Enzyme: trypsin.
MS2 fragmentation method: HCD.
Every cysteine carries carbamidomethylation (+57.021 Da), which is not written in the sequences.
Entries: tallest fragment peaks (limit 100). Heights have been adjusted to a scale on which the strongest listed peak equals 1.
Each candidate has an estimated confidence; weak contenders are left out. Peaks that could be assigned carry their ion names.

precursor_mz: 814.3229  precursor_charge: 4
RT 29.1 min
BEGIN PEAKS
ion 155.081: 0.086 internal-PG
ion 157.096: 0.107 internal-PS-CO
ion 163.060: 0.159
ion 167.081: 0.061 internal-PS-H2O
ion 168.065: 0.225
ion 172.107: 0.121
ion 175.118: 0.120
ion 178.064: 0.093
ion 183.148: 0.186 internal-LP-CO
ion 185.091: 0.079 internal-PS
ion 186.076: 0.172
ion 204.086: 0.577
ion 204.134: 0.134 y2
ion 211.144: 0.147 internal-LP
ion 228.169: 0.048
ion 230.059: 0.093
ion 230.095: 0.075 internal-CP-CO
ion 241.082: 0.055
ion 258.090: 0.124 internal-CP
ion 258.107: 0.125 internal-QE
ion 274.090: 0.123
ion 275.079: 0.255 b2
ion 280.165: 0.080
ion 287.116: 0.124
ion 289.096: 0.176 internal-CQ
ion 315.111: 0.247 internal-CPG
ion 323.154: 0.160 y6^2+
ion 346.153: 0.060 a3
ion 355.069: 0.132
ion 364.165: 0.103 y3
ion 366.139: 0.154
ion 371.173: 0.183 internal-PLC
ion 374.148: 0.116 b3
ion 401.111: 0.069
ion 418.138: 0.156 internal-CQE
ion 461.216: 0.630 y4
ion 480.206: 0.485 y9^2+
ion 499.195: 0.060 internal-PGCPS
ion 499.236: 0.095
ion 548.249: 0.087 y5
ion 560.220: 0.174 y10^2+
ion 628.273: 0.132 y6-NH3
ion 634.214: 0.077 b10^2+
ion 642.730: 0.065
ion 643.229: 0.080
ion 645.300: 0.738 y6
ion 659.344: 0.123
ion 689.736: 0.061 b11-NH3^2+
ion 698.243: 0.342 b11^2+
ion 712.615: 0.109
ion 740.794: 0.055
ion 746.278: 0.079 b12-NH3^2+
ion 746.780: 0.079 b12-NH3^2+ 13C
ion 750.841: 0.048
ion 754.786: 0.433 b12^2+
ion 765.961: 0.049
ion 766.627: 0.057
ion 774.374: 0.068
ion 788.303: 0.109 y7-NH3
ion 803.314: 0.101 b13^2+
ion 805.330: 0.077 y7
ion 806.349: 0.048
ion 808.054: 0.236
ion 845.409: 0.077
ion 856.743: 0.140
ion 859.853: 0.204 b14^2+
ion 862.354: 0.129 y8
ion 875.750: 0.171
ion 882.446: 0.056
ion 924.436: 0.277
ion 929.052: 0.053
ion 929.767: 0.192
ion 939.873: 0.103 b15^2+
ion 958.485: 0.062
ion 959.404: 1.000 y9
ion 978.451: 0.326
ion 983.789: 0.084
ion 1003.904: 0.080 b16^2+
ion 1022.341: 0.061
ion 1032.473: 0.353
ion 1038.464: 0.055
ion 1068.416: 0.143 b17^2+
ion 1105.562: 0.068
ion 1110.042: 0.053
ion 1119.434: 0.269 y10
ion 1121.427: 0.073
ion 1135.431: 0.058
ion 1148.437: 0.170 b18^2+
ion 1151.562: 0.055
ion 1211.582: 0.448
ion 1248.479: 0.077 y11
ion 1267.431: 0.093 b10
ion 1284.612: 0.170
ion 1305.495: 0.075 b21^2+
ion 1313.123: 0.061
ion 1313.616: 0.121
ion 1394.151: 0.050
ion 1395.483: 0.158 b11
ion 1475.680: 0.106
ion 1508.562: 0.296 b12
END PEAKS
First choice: CNVCECHSGYQLPLCQECPGCPSPCGK
Conf.: confident, 99%
Modifications: only the fixed ones | Elemental formula: C129H200N40O45S7 | Calculated mass: 3253.2636 Da | Precursor mass error: -0.3 ppm | Explained intensity: 58% | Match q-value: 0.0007 | Precursor neutral mass: 3253.262 Da